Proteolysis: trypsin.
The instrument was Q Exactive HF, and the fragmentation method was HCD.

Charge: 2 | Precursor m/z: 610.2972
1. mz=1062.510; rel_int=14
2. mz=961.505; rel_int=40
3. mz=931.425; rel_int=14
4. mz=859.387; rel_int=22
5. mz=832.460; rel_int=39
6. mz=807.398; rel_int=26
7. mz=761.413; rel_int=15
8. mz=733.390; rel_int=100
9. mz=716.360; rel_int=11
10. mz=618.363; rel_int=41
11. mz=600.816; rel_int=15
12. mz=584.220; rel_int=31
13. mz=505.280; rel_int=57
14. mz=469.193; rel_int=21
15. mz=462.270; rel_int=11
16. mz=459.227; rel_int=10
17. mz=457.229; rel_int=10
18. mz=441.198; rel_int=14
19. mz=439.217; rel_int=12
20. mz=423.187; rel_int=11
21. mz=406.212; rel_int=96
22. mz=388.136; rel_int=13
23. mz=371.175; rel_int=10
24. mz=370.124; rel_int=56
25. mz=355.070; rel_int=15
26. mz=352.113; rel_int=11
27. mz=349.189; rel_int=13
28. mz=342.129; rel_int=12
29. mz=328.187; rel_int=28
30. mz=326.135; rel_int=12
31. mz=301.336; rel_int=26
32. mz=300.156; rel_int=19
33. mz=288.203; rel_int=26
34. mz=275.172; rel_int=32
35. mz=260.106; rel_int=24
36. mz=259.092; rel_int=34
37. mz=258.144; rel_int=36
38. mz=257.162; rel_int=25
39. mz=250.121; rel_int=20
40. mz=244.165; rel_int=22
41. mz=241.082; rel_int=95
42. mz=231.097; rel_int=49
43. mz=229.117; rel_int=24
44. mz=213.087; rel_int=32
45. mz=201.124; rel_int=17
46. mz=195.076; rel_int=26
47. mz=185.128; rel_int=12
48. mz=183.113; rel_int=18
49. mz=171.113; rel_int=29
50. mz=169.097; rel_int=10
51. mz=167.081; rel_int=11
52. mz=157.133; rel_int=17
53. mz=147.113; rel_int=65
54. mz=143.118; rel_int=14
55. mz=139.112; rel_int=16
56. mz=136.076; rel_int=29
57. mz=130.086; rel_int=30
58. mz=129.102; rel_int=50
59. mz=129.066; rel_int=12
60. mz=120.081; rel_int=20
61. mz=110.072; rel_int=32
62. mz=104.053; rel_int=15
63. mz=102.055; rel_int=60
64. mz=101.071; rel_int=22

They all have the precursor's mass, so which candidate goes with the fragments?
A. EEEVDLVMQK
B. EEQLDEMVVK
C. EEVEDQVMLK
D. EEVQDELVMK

A
Tally of matched b and y ions: 10 for A, 3 for B, 5 for C and 3 for D.

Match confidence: firm, 99%
Annotation:
  147.113 y1
  275.172 y2
  406.212 y3
  505.280 y4
  618.363 y5
  733.390 y6
  832.460 y7
  961.505 y8
  259.092 b2
  388.136 b3
  129.102 y1-H2O
  130.086 y1-NH3
  257.162 y2-H2O
  258.144 y2-NH3
  716.360 y6-NH3
  241.082 b2-H2O
  370.124 b3-H2O
  469.193 b4-H2O
  584.220 b5-H2O
  102.055 a1
  231.097 a2
  201.124 int EV-CO
  229.117 int EV
  260.106 int MQ
  328.187 int VDL
  457.229 int EVDL
  459.227 int DLVM
  101.071 immonium Q
  104.053 immonium M